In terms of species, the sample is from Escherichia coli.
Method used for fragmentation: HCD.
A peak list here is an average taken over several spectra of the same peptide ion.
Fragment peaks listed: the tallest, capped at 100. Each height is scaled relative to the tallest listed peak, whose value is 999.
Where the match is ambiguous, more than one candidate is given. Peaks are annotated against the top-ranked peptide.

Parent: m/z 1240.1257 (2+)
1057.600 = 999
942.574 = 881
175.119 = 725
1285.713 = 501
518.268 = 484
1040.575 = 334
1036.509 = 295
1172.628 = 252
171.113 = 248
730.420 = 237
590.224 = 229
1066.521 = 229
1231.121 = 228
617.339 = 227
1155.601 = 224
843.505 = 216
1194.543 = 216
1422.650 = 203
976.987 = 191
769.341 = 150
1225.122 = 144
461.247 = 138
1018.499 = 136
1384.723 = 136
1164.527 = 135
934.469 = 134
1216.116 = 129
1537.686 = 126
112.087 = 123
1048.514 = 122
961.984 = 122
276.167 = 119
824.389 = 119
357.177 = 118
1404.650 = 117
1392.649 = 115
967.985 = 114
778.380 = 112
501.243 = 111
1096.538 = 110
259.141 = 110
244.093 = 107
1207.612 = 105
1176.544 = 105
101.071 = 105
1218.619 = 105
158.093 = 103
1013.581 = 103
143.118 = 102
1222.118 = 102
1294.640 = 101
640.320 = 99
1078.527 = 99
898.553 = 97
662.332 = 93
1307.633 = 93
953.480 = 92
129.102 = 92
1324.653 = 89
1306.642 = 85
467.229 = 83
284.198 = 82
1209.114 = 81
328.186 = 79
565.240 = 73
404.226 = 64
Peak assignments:
y1 +R: 175.12
y2 +T: 276.17
y3 +Q: 404.23
y4 +G: 461.25
y5 +G: 518.27
y6 +V: 617.34
y7 +L: 730.42
y8 +I: 843.51
y9 +V: 942.57
y10 +D: 1057.60
y11 +D: 1172.63
y12 +I: 1285.71
b2 +VA: 171.11
b3 +L: 284.20
b5 +QD(+37.96): 565.24
b12: 1194.54
b13 +I: 1307.63
b14 +D: 1422.65
b15 +D: 1537.69
y1-17: 158.09
y2-17: 259.14
y5-17: 501.24
y10-17: 1040.58
y11-17: 1155.60
b14-18: 1404.65
a2: 143.12
parent-18(2+): 1231.12
int(DVI): 328.19
Imm-Q: 101.07
Imm-R-17: 112.09
Top candidate: VALQDAGLSVSDIDDVILVGGQTR plus a potassium ion in place of a proton (+37.956 Da), site not determined (prob. 99%)
Source protein: Chaperone protein DnaK (dnaK, P0A6Y8)
Position in protein: 322-345
Species: Escherichia coli